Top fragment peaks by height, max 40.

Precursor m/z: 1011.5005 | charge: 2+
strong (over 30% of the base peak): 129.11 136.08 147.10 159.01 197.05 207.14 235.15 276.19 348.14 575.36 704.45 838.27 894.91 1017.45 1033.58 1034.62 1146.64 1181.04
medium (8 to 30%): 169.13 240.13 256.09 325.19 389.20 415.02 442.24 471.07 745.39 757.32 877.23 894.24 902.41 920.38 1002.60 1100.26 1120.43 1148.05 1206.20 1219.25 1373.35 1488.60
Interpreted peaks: 147.10 (y1), 276.19 (y2), 389.20 (y3), 575.36 (y4), 704.45 (y5), 902.41 (y7), 1017.45 (y8), 1488.60 (y12), 838.27 (y13^2), 894.91 (y14^2), 235.15 (b2), 348.14 (b3), 877.23 (b7), 1120.43 (b9), 129.11 (y1-H2O), 207.14 (a2), 1002.60 (precursor-H2O^2), 136.08 (Imm-Y), 159.01 (Imm-W)
Assignment: AYLWDNNKDVVEWLEK, 0.99
Formula: C94H136N22O28
Backbone bonds with an ion: 11 of 15
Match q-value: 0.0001
Order taken from the database: A1-Y2, D5-N7

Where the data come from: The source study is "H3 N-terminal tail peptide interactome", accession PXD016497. Sample: Xenopus laevis. The sample: material: egg extract; extract: biotinylated H3.3 N-terminal tail peptide pull-down, streptavidin beads. Protease used: trypsin. The peptide ions were fragmented by HCD; the mass spectrometer was Orbitrap Fusion. Fragment tolerance: 0.5 m/z.